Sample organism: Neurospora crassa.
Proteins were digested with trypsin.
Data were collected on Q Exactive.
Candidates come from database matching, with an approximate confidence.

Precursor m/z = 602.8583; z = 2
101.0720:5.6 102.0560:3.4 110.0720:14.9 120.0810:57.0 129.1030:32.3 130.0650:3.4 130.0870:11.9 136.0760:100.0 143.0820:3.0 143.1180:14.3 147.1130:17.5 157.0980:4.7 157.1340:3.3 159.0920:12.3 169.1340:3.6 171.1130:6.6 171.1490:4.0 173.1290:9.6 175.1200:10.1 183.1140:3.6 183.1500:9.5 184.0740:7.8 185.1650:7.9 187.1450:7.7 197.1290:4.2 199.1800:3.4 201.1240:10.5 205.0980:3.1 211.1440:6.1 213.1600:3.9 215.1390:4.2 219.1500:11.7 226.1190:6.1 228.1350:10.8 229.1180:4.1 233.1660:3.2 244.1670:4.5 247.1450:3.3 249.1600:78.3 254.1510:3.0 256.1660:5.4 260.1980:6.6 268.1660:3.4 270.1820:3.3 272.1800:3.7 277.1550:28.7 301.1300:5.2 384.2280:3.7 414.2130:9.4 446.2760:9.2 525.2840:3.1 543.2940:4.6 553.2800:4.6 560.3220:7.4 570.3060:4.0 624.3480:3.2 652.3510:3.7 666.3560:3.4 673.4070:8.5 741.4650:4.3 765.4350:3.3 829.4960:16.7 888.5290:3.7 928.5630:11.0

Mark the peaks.
129.1030: y1-H2O, 130.0870: y1-NH3, 136.0760: Y immonium, 147.1130: y1, 157.0980: internal VG, 159.0920: W immonium, 185.1650: internal LV-CO, 213.1600: internal LV, 228.1350: internal LN, 249.1600: a2, 256.1660: internal VGV, 260.1980: y2, 270.1820: internal LVG, 277.1550: b2, 301.1300: internal NW, 384.2280: internal GVLN, 414.2130: internal LNW, 446.2760: y3, 543.2940: y4-NH3, 560.3220: y4, 673.4070: y5, 829.4960: y7, 928.5630: y8

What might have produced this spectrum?
YLVGVLNWLK, 0.99